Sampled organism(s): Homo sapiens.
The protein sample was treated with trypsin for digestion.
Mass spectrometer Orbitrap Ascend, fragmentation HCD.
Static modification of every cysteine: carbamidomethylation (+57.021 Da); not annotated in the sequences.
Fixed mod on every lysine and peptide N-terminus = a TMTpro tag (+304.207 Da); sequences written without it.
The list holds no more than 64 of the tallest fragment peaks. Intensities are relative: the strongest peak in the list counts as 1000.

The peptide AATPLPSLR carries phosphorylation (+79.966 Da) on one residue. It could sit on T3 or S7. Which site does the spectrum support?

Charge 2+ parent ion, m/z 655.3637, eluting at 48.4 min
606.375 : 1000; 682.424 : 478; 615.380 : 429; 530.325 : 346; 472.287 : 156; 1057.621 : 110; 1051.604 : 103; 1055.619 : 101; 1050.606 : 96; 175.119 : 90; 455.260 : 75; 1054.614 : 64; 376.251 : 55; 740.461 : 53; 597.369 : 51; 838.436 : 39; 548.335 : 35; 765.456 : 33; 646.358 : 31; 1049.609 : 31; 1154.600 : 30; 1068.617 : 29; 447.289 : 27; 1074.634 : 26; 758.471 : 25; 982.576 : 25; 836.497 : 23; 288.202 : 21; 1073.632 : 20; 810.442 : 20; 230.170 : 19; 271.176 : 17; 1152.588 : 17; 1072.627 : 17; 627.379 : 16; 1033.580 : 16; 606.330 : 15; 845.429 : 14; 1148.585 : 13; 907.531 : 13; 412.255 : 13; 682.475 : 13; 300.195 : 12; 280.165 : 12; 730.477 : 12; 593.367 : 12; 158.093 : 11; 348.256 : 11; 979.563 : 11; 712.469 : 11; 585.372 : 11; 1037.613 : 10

So it is T3: AAT(+79.97)PLPSLR. T3, not S7, is consistent with y4 at 472.287, y6 at 682.424 and b5 at 838.436.

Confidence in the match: 99%
Ion assignments:
158.09 → y1-NH3
175.12 → y1
271.18 → y2-NH3
288.20 → y2
348.26 → a1
376.25 → b1
447.29 → b2
455.26 → y4-NH3
472.29 → y4
530.33 → b3-H3PO4
585.37 → y5
606.38 → precursor-H3PO4++
627.38 → b4-H3PO4
646.36 → precursor-H2O++
682.42 → y6
740.46 → b5-H3PO4
765.46 → y7-H3PO4
810.44 → a5
836.50 → y8-H3PO4
838.44 → b5
845.43 → y7-H2O